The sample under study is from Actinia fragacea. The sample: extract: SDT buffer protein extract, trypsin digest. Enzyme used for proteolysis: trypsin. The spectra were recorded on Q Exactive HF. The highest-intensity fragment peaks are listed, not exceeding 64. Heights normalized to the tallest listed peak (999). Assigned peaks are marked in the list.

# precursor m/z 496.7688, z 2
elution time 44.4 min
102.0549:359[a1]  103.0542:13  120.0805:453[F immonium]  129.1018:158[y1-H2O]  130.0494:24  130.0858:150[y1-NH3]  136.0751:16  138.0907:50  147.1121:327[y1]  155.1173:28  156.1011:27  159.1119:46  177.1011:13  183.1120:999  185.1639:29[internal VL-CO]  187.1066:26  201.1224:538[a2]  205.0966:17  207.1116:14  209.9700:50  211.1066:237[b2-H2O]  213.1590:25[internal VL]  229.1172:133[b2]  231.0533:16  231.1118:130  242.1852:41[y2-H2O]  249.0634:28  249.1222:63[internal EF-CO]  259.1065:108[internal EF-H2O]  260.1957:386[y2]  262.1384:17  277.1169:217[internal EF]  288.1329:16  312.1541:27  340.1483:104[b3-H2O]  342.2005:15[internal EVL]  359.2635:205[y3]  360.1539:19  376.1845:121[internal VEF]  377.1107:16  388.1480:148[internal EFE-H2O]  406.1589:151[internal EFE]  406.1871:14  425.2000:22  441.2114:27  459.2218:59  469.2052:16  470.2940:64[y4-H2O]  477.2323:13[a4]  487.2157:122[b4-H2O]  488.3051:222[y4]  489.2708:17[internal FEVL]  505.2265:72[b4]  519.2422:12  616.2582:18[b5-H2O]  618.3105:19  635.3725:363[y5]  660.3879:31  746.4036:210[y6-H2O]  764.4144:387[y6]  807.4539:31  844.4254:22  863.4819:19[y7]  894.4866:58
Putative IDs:
1. EVEFEVLK [99%]
Molecular formula: C46H73N9O15 | Theoretical neutral mass: 991.5226 Da | Bonds covered: 7 of 7 | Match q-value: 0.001 | Neutral mass: 991.523 Da